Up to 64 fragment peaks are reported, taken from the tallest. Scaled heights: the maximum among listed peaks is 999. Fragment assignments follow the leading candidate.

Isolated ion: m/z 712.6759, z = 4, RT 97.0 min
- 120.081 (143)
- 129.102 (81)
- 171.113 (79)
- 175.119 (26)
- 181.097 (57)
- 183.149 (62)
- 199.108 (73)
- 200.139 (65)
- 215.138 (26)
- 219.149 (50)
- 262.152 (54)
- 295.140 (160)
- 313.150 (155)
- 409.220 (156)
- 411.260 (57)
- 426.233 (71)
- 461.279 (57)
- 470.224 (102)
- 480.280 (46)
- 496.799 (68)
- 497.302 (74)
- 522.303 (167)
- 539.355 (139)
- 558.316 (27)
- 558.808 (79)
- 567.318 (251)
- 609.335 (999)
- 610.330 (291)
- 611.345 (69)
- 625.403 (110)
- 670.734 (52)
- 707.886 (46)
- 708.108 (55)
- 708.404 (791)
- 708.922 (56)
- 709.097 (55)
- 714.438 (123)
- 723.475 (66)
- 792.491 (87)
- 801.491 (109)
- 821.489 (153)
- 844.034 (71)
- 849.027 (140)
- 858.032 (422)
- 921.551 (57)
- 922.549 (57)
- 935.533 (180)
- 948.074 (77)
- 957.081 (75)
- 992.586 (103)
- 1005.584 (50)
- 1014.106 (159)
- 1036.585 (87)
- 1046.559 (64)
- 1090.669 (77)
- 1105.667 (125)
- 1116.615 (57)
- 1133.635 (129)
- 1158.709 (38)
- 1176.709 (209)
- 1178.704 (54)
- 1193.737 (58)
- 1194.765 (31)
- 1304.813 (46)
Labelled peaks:
ion	m/z
y1 +R	175.119
y2 +S	262.152
y3 +F	409.220
y4 +L	522.303
y5 +S	609.335
y6 +V	708.404
y7 +L	821.489
y8 +N	935.533
y9 +T	1036.585
y10 +P	1133.635
y10++	567.318
b5	625.403
b8 +PQA	921.551
b8++	461.279
b9 +A	992.586
b9++	496.799
b10 +L	1105.667
b11 +A	1176.709
b12 +K	1304.813
b15++ +PIS	801.491
b16++ +I	858.032
b18++ +PT	957.081
b19++ +N	1014.106
y10-NH3	1116.615
y10-H2O++	558.316
y10-NH3++	558.808
b11-H2O	1158.709
b15-H2O++	792.491
b16-H2O++	849.027
b18-H2O++	948.074
b19-NH3++	1005.584
a2	215.138
internal PT-CO	171.113
internal PT-H2O	181.097
internal PT	199.108
internal AK	200.139
internal PTN-H2O	295.140
internal PTN	313.150
internal PISI	411.260
internal IPTN	426.233
imm F	120.081
b9++ 13C	497.302
b8 13C	922.549
Hits:
1. ELLRIPQAALAKPISIPTNLVSLFSR (confidence 0.99)
Molecular formula: C131H223N35O35
Calculated monoisotopic mass: 2846.6746 Da
Intensity explained: 79%
Backbone bonds with an ion: 17 of 25
Protein's organism: Homo sapiens
Neutral mass: 2846.674 Da
Order not fixed by the main ion series: E1-I5, P6-A8, P13-S15

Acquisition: Sample species: Homo sapiens. Conditions of this sample: strain: Jurkat; extract: K-GG peptide immunoprecipitation; method: SILAC triple labelling (light/medium/heavy), basic reversed-phase fractionation; fraction: basic reversed-phase fraction 8. Proteins were cut into peptides with trypsin. Fragmentation type: HCD.